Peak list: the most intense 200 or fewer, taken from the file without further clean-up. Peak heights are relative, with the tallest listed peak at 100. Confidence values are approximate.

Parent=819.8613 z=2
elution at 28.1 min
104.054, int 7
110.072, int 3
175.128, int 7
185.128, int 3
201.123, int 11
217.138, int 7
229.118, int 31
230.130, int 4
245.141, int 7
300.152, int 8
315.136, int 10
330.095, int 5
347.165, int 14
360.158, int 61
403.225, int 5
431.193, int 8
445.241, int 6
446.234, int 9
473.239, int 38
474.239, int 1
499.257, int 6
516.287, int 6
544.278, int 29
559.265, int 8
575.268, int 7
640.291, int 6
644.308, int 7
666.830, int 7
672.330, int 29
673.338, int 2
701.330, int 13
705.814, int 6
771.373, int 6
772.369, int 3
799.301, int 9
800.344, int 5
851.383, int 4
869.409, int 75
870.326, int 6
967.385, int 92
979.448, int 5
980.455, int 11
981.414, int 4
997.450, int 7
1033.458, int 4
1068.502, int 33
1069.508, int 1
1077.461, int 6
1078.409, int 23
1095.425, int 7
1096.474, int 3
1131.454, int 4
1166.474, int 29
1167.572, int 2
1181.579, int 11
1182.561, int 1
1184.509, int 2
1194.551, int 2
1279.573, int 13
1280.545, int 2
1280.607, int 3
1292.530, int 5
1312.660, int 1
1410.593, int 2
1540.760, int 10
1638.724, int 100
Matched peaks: 104.05 imm(M), 185.13 internal-IA, 201.12 a2, 229.12 b2, 347.17 y3, 360.16 b3, 446.23 y4, 473.24 b4, 474.24 b4 iso1, 516.29 a5, 544.28 b5, 575.27 y5, 640.29 y12++, 644.31 y6-H3PO4, 672.33 b6, 673.34 b6 iso1, 701.33 y7-H3PO4, 705.81 y13++, 799.30 y7, 869.41 y9-H3PO4, 870.33 y8, 967.39 y9, 997.45 y10-H3PO4, 1068.50 y11-H3PO4, 1069.51 y11-H3PO4 iso1, 1078.41 y10-NH3, 1095.43 y10, 1166.47 y11, 1181.58 y12-H3PO4, 1279.57 y12, 1292.53 b12, 1410.59 y13
Possible sequences:
#1 DLMIAQPAGS(ph)EVGDR, probability 99%
Calculated mass: 1637.7120 Da
Precursor mass error: -2.4 ppm
Matched intensity: 69%
Backbone bonds with an ion: 10 of 14
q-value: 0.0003
Residues whose order the peaks leave open: D1-L2, G9-S10, G13-R15

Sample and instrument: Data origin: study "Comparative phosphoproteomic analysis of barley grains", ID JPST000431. Sample details: organism: Hordeum vulgare; material: seed embryo; extract: phosphopeptide enrichment (HAMMOC). Peptides were produced with trypsin as the protease. Acquisition was done on TripleTOF 5600.